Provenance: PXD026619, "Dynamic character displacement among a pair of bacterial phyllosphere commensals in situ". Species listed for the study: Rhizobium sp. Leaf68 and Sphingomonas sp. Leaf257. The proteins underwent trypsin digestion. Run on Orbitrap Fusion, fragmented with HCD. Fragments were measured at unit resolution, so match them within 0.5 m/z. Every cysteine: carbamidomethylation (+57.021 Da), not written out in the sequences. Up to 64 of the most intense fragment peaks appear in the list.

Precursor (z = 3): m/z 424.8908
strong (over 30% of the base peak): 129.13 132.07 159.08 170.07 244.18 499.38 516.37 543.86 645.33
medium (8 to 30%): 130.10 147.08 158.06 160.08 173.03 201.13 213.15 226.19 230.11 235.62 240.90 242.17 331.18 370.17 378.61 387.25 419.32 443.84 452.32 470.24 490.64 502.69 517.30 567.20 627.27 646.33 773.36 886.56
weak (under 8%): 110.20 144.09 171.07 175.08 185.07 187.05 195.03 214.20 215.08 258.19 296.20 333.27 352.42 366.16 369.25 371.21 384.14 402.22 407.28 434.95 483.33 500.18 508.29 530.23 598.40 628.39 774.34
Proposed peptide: WAELKEGQSPK (prob. 99%)
PTMs: none | Chemical formula: C57H89N15O18 | Share of listed intensity explained: 47% | Bonds covered: 9 of 10 | Observed mass: 1271.651 Da | Order taken from the database: G7-Q8
Interpreted peaks: y1-18 129.13, y1 147.08, imm(W) 159.08, y2-18 226.19, a2 or y4^2 230.11, y2 244.18, b2 258.19, y3 331.18, b3-18 369.25, b6-18^2 or b3-17 370.17, b3 or y7^2 387.25, y8^2 443.84, y9^2 508.29, y5 516.37, y5 M+1 517.30, y10^2 543.86, y6 645.33, y6 M+1 646.33, y7 773.36, y7 M+1 774.34, y8 886.56